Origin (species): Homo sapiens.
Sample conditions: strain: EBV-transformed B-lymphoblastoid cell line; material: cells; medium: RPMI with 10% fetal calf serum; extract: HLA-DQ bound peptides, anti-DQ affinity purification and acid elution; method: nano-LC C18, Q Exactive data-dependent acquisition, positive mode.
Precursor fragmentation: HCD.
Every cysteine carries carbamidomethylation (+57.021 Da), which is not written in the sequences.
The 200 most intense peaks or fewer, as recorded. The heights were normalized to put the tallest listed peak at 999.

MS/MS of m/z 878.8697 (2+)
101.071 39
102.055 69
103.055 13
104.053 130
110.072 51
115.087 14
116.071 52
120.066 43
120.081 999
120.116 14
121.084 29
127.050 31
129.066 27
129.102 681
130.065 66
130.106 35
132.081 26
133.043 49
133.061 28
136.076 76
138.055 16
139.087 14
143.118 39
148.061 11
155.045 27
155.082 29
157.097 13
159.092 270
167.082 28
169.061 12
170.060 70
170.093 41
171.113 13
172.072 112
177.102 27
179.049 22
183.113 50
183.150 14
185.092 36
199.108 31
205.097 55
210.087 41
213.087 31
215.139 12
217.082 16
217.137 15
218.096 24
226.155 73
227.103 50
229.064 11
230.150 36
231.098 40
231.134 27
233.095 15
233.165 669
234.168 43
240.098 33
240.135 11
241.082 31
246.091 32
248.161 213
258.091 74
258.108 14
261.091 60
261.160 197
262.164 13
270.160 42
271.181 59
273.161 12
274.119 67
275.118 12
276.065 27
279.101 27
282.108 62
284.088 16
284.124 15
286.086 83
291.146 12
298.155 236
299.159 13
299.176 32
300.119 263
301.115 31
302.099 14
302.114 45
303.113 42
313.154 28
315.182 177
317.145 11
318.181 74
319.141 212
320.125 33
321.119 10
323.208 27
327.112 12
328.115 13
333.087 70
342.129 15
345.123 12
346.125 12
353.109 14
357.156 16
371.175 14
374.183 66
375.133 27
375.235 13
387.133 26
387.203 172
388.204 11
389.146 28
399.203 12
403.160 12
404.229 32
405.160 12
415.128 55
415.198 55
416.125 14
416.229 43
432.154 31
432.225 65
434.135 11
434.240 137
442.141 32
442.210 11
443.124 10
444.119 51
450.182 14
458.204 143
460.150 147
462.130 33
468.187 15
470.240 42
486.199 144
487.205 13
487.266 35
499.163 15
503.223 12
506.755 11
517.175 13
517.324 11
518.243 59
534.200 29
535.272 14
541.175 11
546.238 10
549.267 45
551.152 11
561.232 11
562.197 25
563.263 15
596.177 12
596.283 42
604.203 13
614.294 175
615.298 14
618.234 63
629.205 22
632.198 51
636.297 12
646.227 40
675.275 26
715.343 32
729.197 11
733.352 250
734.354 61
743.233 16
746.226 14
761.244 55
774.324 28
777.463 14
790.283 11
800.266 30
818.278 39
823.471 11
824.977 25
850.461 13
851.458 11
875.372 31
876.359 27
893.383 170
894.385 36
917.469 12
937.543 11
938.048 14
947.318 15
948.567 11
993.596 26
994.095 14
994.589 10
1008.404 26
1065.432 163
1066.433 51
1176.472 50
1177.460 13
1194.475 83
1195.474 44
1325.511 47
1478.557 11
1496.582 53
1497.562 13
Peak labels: 120.066 (y1), 248.161 (y2), 434.240 (y3), 549.267 (y4), 636.297 (y5), 733.352 (y6), 893.383 (y7), 1008.404 (y8), 1065.432 (y9), 1194.475 (y10), 1325.511 (y11), 1496.582 (y13), 261.160 (b2), 318.181 (b3), 432.225 (b4), 563.263 (b5), 102.055 (y1-H2O), 230.150 (y2-H2O), 231.134 (y2-NH3), 416.229 (y3-H2O), 715.343 (y6-H2O), 875.372 (y7-H2O), 876.359 (y7-NH3), 1176.472 (y10-H2O), 1478.557 (y13-H2O), 415.198 (b4-NH3), 546.238 (b5-NH3), 675.275 (b6-NH3), 233.165 (a2), 404.229 (a4), 535.272 (a5), 157.097 (internal PS-CO), 167.082 (internal PS-H2O), 172.072 (internal GN), 177.102 (internal FG-CO), 185.092 (internal PS), 205.097 (internal FG), 218.096 (internal NM-CO), 233.095 (internal ME-CO), 246.091 (internal NM), 258.091 (internal CP), 261.091 (internal ME), 274.119 (internal DW-CO), 276.065 (internal DC), 282.108 (internal PSD-H2O), 284.088 (internal EGD-H2O), 300.119 (internal PSD), 302.099 (internal EGD), 302.114 (internal DW), 303.113 (internal GNM), 315.182 (internal WK), 319.141 (internal FGN), 327.112 (internal CPS-H2O), 333.087 (internal GDC), 345.123 (internal CPS), 375.133 (internal NME), 389.146 (internal SDW), 432.154 (internal GNME), 450.182 (internal FGNM), 460.150 (internal DCPS), 462.130 (internal EGDC), 486.199 (internal PSDW), 614.294 (internal PSDWK), 104.053 (imm(M)), 120.081 (imm(F)), 133.043 (imm(C(cam))), 159.092 (imm(W)), 121.084 (imm(F) isotope), 234.168 (a2 isotope), 262.164 (b2 isotope), 487.205 (internal PSDW isotope), 615.298 (internal PSDWK isotope), 734.354 (y6 isotope), 894.385 (y7 isotope), 1066.433 (y9 isotope), 1195.474 (y10 isotope)
Top candidate: LFGNMEGDCPSDWKT - very strong
Elemental formula: C75H109N19O26S2; Error: +0.9 ppm; Explained intensity: 60%; Organism: Homo sapiens; Precursor neutral mass: 1755.725 Da